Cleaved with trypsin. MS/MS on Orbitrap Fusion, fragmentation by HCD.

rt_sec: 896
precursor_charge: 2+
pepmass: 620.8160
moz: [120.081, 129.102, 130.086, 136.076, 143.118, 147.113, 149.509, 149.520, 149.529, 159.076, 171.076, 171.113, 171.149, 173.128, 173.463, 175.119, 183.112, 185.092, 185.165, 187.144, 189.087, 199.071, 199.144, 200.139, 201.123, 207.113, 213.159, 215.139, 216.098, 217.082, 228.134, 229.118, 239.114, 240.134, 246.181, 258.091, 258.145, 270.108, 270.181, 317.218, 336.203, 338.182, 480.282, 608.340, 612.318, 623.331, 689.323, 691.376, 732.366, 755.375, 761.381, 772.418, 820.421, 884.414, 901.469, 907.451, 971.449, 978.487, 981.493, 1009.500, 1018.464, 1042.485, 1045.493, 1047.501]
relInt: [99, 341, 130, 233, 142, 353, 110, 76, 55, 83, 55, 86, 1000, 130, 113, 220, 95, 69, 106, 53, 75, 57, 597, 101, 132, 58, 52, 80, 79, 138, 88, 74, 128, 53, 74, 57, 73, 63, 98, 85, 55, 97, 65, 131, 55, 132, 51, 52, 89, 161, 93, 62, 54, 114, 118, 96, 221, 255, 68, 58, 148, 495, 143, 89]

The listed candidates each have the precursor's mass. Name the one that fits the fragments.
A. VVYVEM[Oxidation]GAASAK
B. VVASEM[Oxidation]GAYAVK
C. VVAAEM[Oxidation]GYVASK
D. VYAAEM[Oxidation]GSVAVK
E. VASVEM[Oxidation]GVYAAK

VVASEM[Oxidation]GAYAVK, choice B.

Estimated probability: 99%
What each peak is:
m/z 171.149: a2+
m/z 199.144: b2+
m/z 1042.485: y10+
m/z 147.113: y1+
m/z 129.102: y1-H2O+
m/z 978.487: y10-CH4SO+
m/z 136.076: imm(Y)
m/z 971.449: y9+
m/z 755.375: y7+
m/z 143.118: VA-CO internal
m/z 217.082: SE internal
m/z 608.340: y6+
m/z 130.086: y1-NH3+
m/z 884.414: y8+
m/z 270.181: b3+
m/z 907.451: y9-CH4SO+
m/z 171.113: VA internal
m/z 317.218: y3+
m/z 159.076: AS internal
m/z 189.087: SE-CO internal
m/z 246.181: y2+
m/z 258.145: VAS internal
m/z 480.282: y4+
m/z 199.071: SE-H2O internal
m/z 820.421: y8-CH4SO+
m/z 240.134: VAS-H2O internal
m/z 691.376: y7-CH4SO+